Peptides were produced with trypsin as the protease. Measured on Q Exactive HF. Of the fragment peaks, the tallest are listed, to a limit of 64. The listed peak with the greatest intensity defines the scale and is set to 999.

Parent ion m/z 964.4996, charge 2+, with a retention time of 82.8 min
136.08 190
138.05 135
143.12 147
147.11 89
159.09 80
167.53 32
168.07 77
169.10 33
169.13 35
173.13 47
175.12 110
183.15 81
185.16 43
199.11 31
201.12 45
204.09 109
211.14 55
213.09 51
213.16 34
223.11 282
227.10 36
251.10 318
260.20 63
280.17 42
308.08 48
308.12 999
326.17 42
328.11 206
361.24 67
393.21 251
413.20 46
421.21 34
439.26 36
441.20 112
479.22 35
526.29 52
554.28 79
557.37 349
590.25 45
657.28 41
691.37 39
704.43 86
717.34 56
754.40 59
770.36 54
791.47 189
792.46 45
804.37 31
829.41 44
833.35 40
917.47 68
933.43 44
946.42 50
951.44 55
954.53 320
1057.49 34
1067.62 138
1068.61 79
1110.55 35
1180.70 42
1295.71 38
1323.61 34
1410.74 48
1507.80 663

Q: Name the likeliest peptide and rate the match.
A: SYGIPDDLLYSFPVTIK
Confidence: high, 99%
Not ruled out: none

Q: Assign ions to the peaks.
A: Imm-Y at 136.08, y(1)+ at 147.11, int. VT-CO at 173.13, int. IP-CO at 183.15, int. VT at 201.12, int. IP at 211.14, int. PD at 213.09, a(2)+ at 223.11, b(2)+ at 251.10, y(2)+ at 260.20, b(3)+ at 308.12, int. IPD at 326.17, int. PDD at 328.11, y(3)+ at 361.24, a(4)+ at 393.21, b(4)+ at 421.21, int. IPDD at 441.20, int. PDDLL at 554.28, y(5)+ at 557.37, y(6)+ at 704.43, int. PDDLLY at 717.34, y(13)++ at 754.40, y(7)+ at 791.47, y(8)+ at 954.53, y(9)+ at 1067.62, y(10)+ at 1180.70, y(12)+ at 1410.74, y(13)+ at 1507.80

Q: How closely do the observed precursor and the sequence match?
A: m/z calculated: 964.5062. Resulting error: -6.9 ppm.

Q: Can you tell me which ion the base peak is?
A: The ion b(3)+ accounts for m/z 308.12: the first 3 residues (SYG), charge 1+.